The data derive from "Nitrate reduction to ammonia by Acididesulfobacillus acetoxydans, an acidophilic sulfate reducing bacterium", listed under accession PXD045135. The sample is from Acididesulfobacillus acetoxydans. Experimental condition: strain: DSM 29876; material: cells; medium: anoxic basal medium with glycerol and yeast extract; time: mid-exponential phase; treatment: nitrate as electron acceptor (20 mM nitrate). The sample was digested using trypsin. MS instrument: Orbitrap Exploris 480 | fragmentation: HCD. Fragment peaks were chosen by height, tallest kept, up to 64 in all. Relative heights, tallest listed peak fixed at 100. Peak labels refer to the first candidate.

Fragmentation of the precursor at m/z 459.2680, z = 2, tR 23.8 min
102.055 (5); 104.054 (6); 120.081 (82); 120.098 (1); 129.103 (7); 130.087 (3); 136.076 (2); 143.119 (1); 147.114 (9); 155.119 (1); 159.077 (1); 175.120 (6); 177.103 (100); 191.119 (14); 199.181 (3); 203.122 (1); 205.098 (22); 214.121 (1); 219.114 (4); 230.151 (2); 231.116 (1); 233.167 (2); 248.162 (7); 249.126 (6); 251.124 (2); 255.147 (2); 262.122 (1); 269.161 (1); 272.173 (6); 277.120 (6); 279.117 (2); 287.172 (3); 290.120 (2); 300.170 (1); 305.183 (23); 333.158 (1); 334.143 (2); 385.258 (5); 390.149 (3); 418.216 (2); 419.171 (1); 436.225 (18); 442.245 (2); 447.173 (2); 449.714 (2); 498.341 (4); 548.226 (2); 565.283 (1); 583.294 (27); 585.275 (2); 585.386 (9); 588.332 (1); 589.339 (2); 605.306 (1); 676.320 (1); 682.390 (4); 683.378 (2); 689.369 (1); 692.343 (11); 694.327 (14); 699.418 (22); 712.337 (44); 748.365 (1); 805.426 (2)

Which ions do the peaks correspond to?
120.08 immonium F, 175.12 y1, 191.12 a2, 219.11 b2, 255.15 y2-NH3, 272.17 y2, 333.16 b3, 385.26 y3, 498.34 y4, 682.39 y6-NH3, 699.42 y6

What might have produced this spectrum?
AFNSLLPR, probability 0.99
Another precursor seems to contribute: GFEFMGTK (2+), giving 147.11 y1, 205.10 b2, 248.16 y2, 305.18 y3, 334.14 b3, 436.23 y4, 583.29 y5, 712.34 y6